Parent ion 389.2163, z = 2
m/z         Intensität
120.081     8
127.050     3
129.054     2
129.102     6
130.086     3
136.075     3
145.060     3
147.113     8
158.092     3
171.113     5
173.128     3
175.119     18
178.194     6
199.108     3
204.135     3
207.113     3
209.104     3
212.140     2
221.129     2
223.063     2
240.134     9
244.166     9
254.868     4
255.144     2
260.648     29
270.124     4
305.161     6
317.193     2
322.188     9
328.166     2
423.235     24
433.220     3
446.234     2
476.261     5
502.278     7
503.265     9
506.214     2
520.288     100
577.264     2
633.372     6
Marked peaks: {"175.119": "y(1)", "322.188": "y(2)", "423.235": "y(3)", "520.288": "y(4)", "260.648": "y(4)(2+)", "633.372": "y(5)", "317.193": "y(5)(2+)", "145.060": "b(2)", "158.092": "y(1)-NH3", "305.161": "y(2)-NH3", "502.278": "y(4)-H2O", "503.265": "y(4)-NH3", "127.050": "b(2)-H2O", "240.134": "b(3)-H2O", "171.113": "int PT-CO", "199.108": "int PT", "120.081": "immonium F"}
Shortlist: {"GSLPTFR": 0.99}
Monoisotopic mass: 776.4181 Da; Cleavages seen: 5 of 6; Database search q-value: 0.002; From protein: Platelet glycoprotein Ib alpha chain (GP1BA, P07359); Position in protein: 600-606; Neutral mass: 776.418 Da; Residues the ladder does not order: G1-S2

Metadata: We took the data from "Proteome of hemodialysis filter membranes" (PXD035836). Taxon: Homo sapiens. Recorded for this sample: material: hemodialysis membrane eluate; clinical group: end stage renal disease; treatment: hemodialysis; extract: chaotropic buffer elution; method: Orbitrap Fusion Lumos. The sample was digested using trypsin. Fragmentation method: HCD.